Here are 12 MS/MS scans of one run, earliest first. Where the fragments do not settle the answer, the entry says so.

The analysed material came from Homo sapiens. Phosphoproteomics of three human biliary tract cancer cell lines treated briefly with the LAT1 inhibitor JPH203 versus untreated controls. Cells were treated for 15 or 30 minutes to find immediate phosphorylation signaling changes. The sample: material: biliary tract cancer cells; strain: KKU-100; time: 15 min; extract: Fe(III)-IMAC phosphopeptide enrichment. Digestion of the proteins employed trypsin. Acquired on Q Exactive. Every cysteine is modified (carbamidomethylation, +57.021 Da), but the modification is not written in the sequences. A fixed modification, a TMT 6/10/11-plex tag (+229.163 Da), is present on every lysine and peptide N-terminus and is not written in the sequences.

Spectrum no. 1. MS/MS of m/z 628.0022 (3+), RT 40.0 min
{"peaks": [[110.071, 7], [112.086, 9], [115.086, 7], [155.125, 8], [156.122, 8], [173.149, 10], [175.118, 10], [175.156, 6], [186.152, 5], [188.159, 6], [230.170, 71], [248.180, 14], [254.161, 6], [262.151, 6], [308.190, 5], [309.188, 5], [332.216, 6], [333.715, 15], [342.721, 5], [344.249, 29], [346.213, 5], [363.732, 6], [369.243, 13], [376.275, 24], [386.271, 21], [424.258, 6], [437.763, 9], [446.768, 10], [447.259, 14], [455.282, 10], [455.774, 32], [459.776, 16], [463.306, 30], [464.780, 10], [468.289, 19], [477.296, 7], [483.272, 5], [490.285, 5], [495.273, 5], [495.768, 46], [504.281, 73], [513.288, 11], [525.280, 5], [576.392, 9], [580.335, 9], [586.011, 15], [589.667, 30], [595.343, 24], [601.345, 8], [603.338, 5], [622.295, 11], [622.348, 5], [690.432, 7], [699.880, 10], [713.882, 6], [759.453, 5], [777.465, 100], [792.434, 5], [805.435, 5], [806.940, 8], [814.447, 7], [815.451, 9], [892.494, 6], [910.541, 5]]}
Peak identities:
- 376.28: y_1+ +K
- 463.31: y_2+ +S
- 576.39: y_3+ +I
- 690.43: y_4+ +N
- 386.27: b_1+ +R
- 363.73: b_4++ +PSR
- 910.54: b_6+ +PS
- 455.77: b_6++
- 513.29: b_7++ +N[Deamidated]
- 759.45: y_5-H3PO4+
- 699.88: y_11-H3PO4++
- 446.77: b_6-H2O++
- 447.26: b_6-NH3++
- 504.28: b_7-H2O++
- 595.34: prec-H3PO4+++
- 525.28: PSRPS internal
- 112.09: Imm-R-NH3
- 230.17: tag ion
Shortlist:
  RPSRPSN[Deamidated]S[Phospho]NISK (90%)
Cleavages seen: 8 of 11

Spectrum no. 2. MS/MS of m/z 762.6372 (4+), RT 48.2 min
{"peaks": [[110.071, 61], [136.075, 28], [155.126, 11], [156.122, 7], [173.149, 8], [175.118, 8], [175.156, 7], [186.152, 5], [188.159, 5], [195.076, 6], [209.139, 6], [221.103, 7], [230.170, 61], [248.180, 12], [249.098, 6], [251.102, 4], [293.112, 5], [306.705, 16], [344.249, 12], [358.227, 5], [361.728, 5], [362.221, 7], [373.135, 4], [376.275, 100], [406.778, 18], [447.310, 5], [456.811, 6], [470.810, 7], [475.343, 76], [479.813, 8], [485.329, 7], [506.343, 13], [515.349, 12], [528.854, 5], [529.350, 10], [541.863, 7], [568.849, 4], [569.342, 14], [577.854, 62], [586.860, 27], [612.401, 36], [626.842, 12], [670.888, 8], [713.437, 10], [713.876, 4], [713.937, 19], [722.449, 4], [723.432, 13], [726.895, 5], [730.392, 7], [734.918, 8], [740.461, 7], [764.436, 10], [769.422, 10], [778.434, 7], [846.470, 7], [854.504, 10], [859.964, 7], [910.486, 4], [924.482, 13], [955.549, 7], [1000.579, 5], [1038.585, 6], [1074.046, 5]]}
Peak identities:
- 376.28: y_1+ +K
- 475.34: y_2+ +V
- 612.40: y_3+ +H
- 306.71: y_3++
- 740.46: y_4+ +Q
- 854.50: y_5+ +N
- 955.55: y_6+ +T
- 479.81: b_4++
- 529.35: b_5++ +V
- 586.86: b_6++ +N[Deamidated]
- 722.45: y_4-H2O+
- 723.43: y_4-NH3+
- 362.22: y_4-NH3++
- 1038.59: y_7-CH4SO+
- 406.78: b_3-H2O++
- 470.81: b_4-H2O++
- 577.85: b_6-H2O++
- 670.89: b_8-H2O++
- 734.92: b_10-H2O++
- 778.43: b_11-H3PO4++
- 859.96: b_12-H3PO4++
- 924.48: b_13-H3PO4++
- 293.11: YE internal
- 373.14: N[Deamidated]GEA internal
- 110.07: Imm-H
- 136.08: Imm-Y
- 230.17: tag ion
Shortlist:
  RKSQVN[Deamidated]GEAGS[Phospho]YEM[Oxidation]TNQHVK (90%)
Cleavages seen: 9 of 19

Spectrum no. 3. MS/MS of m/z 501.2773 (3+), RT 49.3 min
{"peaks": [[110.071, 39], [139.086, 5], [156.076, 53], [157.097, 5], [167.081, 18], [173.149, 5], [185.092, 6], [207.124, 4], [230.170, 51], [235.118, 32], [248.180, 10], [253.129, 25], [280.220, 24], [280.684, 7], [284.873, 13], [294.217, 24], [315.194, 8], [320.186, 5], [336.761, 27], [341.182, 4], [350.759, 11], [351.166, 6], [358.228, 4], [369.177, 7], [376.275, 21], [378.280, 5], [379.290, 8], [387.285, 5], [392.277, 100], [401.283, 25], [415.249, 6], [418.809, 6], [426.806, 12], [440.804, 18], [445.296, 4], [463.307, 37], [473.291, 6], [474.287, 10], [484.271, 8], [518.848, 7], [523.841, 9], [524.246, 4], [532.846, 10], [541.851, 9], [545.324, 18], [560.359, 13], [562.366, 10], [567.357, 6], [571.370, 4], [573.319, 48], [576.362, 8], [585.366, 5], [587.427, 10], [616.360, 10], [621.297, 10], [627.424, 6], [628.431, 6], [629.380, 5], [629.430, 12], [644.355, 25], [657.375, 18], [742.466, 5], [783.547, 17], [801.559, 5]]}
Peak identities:
- 156.08: y_1+ +H
- 253.13: y_2+ +P
- 524.25: y_5+ +PSS
- 621.30: y_6+ +P
- 587.43: b_1+ +K
- 294.22: b_1++
- 350.76: b_2++ +I
- 235.12: y_2-H2O+
- 783.55: b_3-H3PO4+
- 392.28: b_3-H3PO4++
- 440.80: b_4-H3PO4++
- 532.85: b_6-H3PO4++
- 573.32: b_6-NH3++
- 576.36: b_7-H3PO4++
- 369.18: PPSS internal
- 110.07: Imm-H
- 230.17: tag ion
Shortlist:
  KIT[Phospho]PPSSPH (99%)
Cleavages seen: 6 of 8

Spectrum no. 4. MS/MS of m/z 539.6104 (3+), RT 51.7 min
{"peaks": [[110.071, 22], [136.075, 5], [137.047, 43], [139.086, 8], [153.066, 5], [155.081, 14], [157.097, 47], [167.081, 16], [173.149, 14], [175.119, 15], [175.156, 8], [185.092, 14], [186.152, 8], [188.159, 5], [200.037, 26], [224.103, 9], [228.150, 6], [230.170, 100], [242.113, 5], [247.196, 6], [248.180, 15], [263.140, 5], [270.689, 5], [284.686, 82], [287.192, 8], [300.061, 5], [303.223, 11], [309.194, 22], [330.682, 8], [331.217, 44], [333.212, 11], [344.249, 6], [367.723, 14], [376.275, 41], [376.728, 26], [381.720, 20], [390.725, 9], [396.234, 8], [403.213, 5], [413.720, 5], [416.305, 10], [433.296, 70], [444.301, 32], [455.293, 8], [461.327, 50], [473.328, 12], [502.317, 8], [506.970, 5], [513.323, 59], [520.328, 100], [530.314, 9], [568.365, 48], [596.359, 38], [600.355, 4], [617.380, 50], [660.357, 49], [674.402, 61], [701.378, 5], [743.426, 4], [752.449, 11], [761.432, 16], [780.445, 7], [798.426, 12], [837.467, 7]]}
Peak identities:
- 376.28: y_1+ +K
- 433.30: y_2+ +G
- 520.33: y_3+ +S
- 617.38: y_4+ +P
- 309.19: y_4++
- 674.40: y_5+ +G
- 761.43: y_6+ +S
- 331.22: b_1+ +T
- 444.30: b_2+ +L
- 502.32: y_3-H2O+
- 600.36: y_4-NH3+
- 743.43: y_6-H2O+
- 513.32: b_3-H3PO4+
- 660.36: b_4-H3PO4+
- 303.22: a_1+
- 416.31: a_2+
- 155.08: GP internal
- 157.10: PS-CO internal
- 167.08: PS-H2O internal
- 185.09: PS internal
- 224.10: PSG-H2O internal
- 242.11: PSG internal
- 230.17: tag ion
Shortlist:
  TLS[Phospho]M[Oxidation]PSGPSGK as its M+1 isotope (99%)
Cleavages seen: 8 of 10

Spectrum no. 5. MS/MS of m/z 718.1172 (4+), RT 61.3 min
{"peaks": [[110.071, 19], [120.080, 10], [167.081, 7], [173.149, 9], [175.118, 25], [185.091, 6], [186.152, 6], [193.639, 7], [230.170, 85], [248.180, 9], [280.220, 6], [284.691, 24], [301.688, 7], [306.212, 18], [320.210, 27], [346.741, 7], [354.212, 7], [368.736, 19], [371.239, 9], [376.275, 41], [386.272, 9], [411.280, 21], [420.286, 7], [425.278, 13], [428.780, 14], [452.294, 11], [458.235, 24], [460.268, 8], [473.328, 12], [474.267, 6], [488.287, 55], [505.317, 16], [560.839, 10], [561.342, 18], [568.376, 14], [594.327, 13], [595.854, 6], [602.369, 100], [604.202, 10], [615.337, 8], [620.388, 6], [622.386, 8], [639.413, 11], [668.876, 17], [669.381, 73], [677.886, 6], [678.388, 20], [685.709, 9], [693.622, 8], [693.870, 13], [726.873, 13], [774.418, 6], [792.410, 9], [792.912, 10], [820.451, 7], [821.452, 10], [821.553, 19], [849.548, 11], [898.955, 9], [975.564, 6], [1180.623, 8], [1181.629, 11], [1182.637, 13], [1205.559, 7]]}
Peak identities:
- 175.12: y_1+ +R
- 371.24: y_3+ +PV
- 428.78: y_5++ +QK
- 615.34: y_8++ +EED
- 975.56: b_4+
- 488.29: b_4++
- 594.33: b_6++ +PD
- 354.21: y_3-NH3+
- 792.41: y_12-H3PO4++
- 230.17: tag ion
- 792.91: y_12-H3PO4++ isotope
Shortlist:
  KLCDPDGLS[Phospho]DEEDQKPVR as its M+1 isotope (75%)

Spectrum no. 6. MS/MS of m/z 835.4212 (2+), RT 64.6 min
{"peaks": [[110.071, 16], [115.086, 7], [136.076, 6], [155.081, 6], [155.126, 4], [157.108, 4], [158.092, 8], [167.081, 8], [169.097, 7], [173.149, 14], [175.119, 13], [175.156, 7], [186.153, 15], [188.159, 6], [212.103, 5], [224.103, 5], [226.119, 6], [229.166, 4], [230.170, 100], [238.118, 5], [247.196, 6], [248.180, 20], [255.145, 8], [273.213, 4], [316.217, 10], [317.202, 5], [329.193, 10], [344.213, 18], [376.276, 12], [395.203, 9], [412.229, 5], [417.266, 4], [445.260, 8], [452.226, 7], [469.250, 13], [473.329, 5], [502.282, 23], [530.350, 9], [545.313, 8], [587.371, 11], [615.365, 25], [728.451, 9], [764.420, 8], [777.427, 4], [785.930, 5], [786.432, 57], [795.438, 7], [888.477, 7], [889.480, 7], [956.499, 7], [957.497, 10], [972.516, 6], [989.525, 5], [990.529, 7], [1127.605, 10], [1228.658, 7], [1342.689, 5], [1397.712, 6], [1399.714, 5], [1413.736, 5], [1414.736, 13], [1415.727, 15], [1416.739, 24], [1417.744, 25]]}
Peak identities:
- 175.12: y_1+ +R
- 344.21: b_1+ +N
- 445.26: b_2+ +T
- 502.28: b_3+ +G
- 615.37: b_4+ +I
- 728.45: b_5+ +I
- 888.48: b_6+ +C
- 989.53: b_7+ +T
- 157.11: y_1-H2O+
- 158.09: y_1-NH3+
- 412.23: y_4-H3PO4+
- 469.25: y_5-H3PO4+
- 956.50: y_9-H3PO4+
- 316.22: a_1+
- 417.27: a_2+
- 587.37: a_4+
- 785.93: prec-H3PO4++
- 226.12: GPA internal
- 230.17: tag ion
- 786.43: prec-H3PO4++ isotope
- 889.48: b_6+ isotope
- 957.50: y_9-H3PO4+ isotope
- 990.53: b_7+ isotope
Shortlist:
  NTGIICTIGPAS[Phospho]R as its M+1 isotope (98%)
Cleavages seen: 8 of 12

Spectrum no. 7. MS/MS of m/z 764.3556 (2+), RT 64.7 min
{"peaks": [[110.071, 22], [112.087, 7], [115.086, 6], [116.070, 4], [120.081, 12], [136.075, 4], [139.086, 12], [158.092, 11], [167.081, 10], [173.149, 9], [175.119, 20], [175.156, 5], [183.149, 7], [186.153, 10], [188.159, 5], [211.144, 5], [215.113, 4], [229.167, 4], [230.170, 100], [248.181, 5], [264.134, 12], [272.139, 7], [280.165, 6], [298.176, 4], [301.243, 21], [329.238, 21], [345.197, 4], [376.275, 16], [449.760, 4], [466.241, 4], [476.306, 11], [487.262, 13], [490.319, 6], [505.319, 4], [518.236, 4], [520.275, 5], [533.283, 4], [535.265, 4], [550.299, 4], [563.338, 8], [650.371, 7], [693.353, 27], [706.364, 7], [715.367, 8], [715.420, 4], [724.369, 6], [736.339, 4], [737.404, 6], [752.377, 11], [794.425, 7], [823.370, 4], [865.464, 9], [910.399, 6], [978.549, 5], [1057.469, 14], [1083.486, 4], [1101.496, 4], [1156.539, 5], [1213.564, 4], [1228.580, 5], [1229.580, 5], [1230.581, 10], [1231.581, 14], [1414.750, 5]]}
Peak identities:
- 175.12: y_1+ +R
- 466.24: y_4+ +FSG
- 329.24: b_1+ +V
- 476.31: b_2+ +F
- 563.34: b_3+ +S
- 650.37: b_4+ +S
- 737.40: b_5+ +S
- 794.43: b_6+ +G
- 158.09: y_1-NH3+
- 215.11: y_2-NH3+
- 535.27: y_5-H3PO4+
- 1101.50: y_11-H3PO4+
- 301.24: a_1+
- 715.37: prec-H3PO4++
- 112.09: Imm-R-NH3
- 120.08: Imm-F
- 230.17: tag ion
Shortlist:
  VFSSSGTS[Phospho]FSGR (90%)
  VFSSSGT[Phospho]SFSGR (5%)
The peaks do not settle the modification site.
Cleavages seen: 8 of 11

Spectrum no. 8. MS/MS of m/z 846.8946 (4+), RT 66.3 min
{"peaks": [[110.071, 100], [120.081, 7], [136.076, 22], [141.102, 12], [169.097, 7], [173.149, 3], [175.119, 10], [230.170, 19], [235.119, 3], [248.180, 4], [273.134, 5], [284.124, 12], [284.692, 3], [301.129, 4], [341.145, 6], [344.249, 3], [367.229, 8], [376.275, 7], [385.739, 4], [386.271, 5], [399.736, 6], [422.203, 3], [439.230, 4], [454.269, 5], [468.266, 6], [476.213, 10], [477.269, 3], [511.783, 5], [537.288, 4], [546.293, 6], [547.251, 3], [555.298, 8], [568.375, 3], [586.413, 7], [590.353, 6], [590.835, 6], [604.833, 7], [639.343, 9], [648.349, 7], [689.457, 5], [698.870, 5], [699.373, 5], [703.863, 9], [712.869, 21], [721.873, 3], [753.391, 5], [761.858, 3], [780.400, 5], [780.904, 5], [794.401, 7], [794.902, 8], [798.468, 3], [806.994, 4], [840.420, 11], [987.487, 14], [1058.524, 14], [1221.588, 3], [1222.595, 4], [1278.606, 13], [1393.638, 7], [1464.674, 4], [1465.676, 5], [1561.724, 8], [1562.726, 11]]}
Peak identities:
- 175.12: y_1+ +R
- 439.23: y_3+ +YT
- 753.39: y_6+ +SNI
- 840.42: y_7+ +S
- 987.49: y_8+ +F
- 1058.52: y_9+ +A
- 1221.59: y_10+ +Y
- 1278.61: y_11+ +G
- 1393.64: y_12+ +D
- 1464.67: y_13+ +A
- 1561.72: y_14+ +P
- 386.27: b_1+ +R
- 761.86: b_11++
- 422.20: y_3-NH3+
- 568.38: b_3-H3PO4+
- 284.69: b_3-H3PO4++
- 798.47: b_5-H3PO4+
- 399.74: b_5-H3PO4++
- 468.27: b_6-H3PO4++
- 511.78: b_7-H3PO4++
- 555.30: b_8-H3PO4++
- 604.83: b_9-H3PO4++
- 712.87: b_11-H3PO4++
- 794.40: b_12-H3PO4++
- 141.10: PA-CO internal
- 169.10: PA internal
- 235.12: HP internal
- 273.13: YH-CO internal
- 284.12: PAD internal
- 301.13: YH internal
- 341.15: PADG internal
- 110.07: Imm-H
- 120.08: Imm-F
- 136.08: Imm-Y
- 230.17: tag ion
- 794.90: b_12-H3PO4++ isotope
- 1222.60: y_10+ isotope
- 1465.68: y_13+ isotope
- 1562.73: y_14+ isotope
Shortlist:
  RLS[Phospho]TEHSSVSEYHPADGYAFSSNIYTR as its M+1 isotope (90%)
  RLST[Phospho]EHSSVSEYHPADGYAFSSNIYTR as its M+1 isotope (5%)
The peaks do not settle the modification site.
Cleavages seen: 13 of 26

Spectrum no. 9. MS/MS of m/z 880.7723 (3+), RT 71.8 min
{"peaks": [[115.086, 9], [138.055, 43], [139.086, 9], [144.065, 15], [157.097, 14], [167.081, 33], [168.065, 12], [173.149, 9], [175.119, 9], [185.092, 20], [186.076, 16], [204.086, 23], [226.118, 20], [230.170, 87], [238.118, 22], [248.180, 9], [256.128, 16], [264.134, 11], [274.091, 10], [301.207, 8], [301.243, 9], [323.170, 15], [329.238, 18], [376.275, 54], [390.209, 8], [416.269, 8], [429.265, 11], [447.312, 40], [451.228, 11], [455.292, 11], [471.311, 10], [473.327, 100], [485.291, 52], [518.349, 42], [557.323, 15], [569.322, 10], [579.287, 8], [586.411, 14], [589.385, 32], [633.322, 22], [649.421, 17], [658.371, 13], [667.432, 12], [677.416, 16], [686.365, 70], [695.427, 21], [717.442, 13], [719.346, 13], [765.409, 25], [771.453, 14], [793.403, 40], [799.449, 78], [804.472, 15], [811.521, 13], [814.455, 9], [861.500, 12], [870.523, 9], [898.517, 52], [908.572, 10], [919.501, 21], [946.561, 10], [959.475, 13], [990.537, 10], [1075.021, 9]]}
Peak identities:
- 376.28: y_1+ +K
- 447.31: y_2+ +A
- 518.35: y_3+ +A
- 589.39: y_4+ +A
- 717.44: y_5+ +Q
- 804.47: y_6+ +S
- 329.24: b_1+ +V
- 416.27: b_2+ +S
- 793.40: b_5+ +S[Phospho]PL
- 485.29: b_3-H3PO4+
- 695.43: b_5-H3PO4+
- 959.48: b_7-H2O+
- 301.24: a_1+
- 765.41: a_5+
- 238.12: PSA-H2O internal
- 256.13: PSA internal
- 230.17: tag ion
Shortlist:
  VSS[Phospho]PLPSPSAMTDAANSQAAAK as its M+1 isotope (85%)
Cleavages seen: 9 of 21

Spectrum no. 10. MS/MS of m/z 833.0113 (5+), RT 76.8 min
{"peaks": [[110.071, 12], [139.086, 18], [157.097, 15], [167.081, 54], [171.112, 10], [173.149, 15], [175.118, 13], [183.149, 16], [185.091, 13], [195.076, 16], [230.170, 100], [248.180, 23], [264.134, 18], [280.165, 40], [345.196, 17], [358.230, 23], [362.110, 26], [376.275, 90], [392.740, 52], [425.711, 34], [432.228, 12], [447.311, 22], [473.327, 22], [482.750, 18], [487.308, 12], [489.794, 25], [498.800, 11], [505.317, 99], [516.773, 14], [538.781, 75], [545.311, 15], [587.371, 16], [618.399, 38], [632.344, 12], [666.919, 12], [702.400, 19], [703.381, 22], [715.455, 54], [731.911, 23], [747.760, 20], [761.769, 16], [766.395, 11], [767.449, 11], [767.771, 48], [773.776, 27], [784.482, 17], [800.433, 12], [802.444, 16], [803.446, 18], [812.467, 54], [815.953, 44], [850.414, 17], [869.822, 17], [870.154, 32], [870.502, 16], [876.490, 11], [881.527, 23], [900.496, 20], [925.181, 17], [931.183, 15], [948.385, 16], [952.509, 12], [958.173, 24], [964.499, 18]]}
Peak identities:
- 376.28: y_1+ +K
- 505.32: y_2+ +E
- 618.40: y_3+ +L
- 715.46: y_4+ +P
- 358.23: y_4++
- 538.78: y_7++ +PPS[Phospho]
- 345.20: b_1+ +D
- 432.23: b_2+ +S
- 545.31: b_3+ +I
- 632.34: b_4+ +S
- 703.38: b_5+ +A
- 802.44: b_6+ +V
- 731.91: b_10++
- 487.31: y_2-H2O+
- 784.48: y_5-H3PO4+
- 392.74: y_5-H3PO4++
- 881.53: y_6-H3PO4+
- 489.79: y_7-H3PO4++
- 815.95: b_12-H3PO4++
- 157.10: PS-CO internal
- 167.08: PS-H2O internal
- 171.11: AV internal
- 185.09: PS internal
- 362.11: PPS[Phospho] internal
- 230.17: tag ion
Shortlist:
  DSISAVSSEKVS[Phospho]PSKS[Phospho]PS[Phospho]LSPSPPS[Phospho]PLEK (40%)
  DSISAVSSEKVS[Phospho]PS[Phospho]KS[Phospho]PSLSPSPPS[Phospho]PLEK (25%)
  DSISAVSSEKVS[Phospho]PS[Phospho]KSPS[Phospho]LSPSPPS[Phospho]PLEK (5%)
The peaks do not settle the modification site.

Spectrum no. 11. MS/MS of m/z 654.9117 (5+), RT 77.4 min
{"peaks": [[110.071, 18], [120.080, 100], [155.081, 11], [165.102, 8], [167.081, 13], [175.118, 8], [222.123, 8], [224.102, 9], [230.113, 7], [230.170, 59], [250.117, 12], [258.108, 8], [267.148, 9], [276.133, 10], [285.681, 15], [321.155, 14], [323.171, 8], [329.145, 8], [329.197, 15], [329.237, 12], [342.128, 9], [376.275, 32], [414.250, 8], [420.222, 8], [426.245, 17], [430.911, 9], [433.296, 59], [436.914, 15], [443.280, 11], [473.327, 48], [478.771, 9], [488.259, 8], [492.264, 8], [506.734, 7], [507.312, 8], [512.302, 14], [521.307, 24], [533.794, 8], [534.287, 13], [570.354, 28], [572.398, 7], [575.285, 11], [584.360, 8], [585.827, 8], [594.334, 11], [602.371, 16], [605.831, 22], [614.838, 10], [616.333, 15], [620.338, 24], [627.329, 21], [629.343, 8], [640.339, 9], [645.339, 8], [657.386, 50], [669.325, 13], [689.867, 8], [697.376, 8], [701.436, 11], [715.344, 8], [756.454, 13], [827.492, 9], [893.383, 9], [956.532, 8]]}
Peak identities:
- 376.28: y_1+ +K
- 433.30: y_2+ +G
- 570.35: y_3+ +H
- 285.68: y_3++
- 657.39: y_4+ +S
- 329.20: y_4++
- 756.45: y_5+ +V
- 827.49: y_6+ +A
- 414.25: y_6++
- 956.53: y_7+ +E
- 478.77: y_7++
- 616.33: y_9++ +FQ
- 689.87: y_10++ +F
- 329.24: b_1+ +V
- 443.28: b_2+ +N
- 645.34: b_4+ +SN[Deamidated]
- 533.79: y_8-H2O++
- 534.29: y_8-NH3++
- 512.30: b_3-H2O+
- 627.33: b_4-H2O+
- 521.31: b_6-H2O++
- 585.83: b_7-H2O++
- 629.34: b_8-H3PO4++
- 669.33: b_8-H2O++
- 155.08: PG internal
- 230.11: QE-CO internal
- 258.11: QE internal
- 276.13: FQ internal
- 329.15: QEA internal
- 110.07: Imm-H
- 120.08: Imm-F
- 230.17: tag ion
Shortlist:
  VNSN[Deamidated]GKES[Phospho]PGS[Phospho]SEFFQEAVSHGK (90%)
Cleavages seen: 12 of 22

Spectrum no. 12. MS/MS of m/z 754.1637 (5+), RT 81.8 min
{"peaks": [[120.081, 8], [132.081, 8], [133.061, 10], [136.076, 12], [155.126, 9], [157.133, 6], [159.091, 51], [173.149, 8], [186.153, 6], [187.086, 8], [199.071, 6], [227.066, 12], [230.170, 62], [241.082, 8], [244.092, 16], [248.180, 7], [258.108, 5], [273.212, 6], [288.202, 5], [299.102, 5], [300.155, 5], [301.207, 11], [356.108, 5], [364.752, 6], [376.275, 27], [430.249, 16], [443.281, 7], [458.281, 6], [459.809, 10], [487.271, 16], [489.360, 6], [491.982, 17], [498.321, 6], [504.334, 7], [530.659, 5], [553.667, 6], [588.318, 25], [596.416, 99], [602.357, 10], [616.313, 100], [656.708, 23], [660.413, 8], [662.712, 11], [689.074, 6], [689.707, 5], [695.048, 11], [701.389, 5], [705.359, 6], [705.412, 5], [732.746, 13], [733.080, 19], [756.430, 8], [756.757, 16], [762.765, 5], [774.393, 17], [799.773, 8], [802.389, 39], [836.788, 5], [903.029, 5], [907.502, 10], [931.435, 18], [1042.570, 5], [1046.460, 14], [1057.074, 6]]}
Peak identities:
- 376.28: y_1+ +K
- 504.33: y_2+ +Q
- 459.81: y_4++ +GK
- 656.71: y_20^5
- 301.21: b_1+ +A
- 430.25: b_2+ +E
- 487.27: b_3+ +G
- 616.31: b_4+ +E
- 802.39: b_5+ +W
- 931.44: b_6+ +E
- 1046.46: b_7+ +D
- 273.21: a_1+
- 588.32: a_4+
- 774.39: a_5+
- 300.16: ALD internal
- 120.08: Imm-F
- 136.08: Imm-Y
- 159.09: Imm-W
- 230.17: tag ion
Shortlist:
  AEGEWEDQEALDYFS[Phospho]DKES[Phospho]GKQK as its M+1 isotope (45%)
  AEGEWEDQEALDY[Phospho]FS[Phospho]DKESGKQK as its M+1 isotope (25%)
  AEGEWEDQEALDY[Phospho]FSDKES[Phospho]GKQK as its M+1 isotope (20%)
The peaks do not settle the modification site.